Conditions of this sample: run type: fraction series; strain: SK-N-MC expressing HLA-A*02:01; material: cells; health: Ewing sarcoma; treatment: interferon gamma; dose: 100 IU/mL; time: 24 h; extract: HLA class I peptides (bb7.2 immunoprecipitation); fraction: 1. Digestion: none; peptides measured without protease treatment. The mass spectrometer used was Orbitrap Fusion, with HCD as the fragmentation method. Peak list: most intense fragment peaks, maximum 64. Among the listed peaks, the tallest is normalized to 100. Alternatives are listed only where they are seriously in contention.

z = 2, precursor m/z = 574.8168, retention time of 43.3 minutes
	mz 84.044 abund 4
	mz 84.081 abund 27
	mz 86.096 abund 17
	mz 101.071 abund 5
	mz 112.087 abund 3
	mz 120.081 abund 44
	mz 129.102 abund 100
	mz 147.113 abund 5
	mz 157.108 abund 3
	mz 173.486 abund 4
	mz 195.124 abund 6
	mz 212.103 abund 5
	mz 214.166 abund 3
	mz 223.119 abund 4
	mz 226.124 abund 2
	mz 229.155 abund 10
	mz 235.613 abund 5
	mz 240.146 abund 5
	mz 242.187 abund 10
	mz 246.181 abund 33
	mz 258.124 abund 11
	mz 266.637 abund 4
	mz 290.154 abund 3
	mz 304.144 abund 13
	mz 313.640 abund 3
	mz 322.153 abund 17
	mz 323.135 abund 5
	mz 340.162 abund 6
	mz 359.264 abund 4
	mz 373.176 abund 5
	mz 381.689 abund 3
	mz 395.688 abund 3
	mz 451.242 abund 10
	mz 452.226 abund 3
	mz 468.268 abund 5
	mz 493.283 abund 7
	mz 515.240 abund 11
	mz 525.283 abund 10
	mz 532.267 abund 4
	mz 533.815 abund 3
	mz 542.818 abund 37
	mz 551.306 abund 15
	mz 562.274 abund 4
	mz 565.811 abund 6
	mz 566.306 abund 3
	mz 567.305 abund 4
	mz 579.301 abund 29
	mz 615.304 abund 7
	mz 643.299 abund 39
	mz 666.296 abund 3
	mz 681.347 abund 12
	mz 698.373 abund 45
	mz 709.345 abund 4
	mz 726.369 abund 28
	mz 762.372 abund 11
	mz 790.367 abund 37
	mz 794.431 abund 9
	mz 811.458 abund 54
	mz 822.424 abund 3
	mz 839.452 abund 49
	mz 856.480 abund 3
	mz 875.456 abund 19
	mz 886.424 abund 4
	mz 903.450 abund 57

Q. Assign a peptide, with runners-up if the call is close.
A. RM[Oxidation]PNQFLKV 99%

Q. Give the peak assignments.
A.
m/z 84.044: imm(Q-NH3)
m/z 84.081: imm(K-NH3)
m/z 86.096: imm(L/I)
m/z 101.071: imm(Q)
m/z 112.087: imm(R-NH3)
m/z 120.081: imm(F)
m/z 229.155: y_2-NH3
m/z 240.146: b_2-CH4SO
m/z 246.181: y_2
m/z 258.124: b_4^2+
m/z 304.144: b_2
m/z 313.640: b_5-NH3^2+
m/z 322.153: b_5^2+
m/z 340.162: int(PNQ)
m/z 359.264: y_3
m/z 395.688: b_6^2+
m/z 451.242: b_4-CH4SO
m/z 452.226: b_7^2+
m/z 515.240: b_4
m/z 542.818: precursor-CH4SO^2+
m/z 565.811: precursor-H2O^2+
m/z 566.306: precursor-NH3^2+
m/z 579.301: b_5-CH4SO
m/z 615.304: a_5
m/z 643.299: b_5
m/z 726.369: b_6-CH4SO
m/z 762.372: a_6
m/z 790.367: b_6
m/z 839.452: b_7-CH4SO
m/z 875.456: a_7
m/z 886.424: b_7-NH3
m/z 903.450: b_7

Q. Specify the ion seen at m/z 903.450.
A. m/z 903.450, ion b_7, the first 7 residues (RMPNQFL), charge 1+.

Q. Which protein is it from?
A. Ryanodine receptor 2 (RYR2, Q92736), residues 1598 to 1606.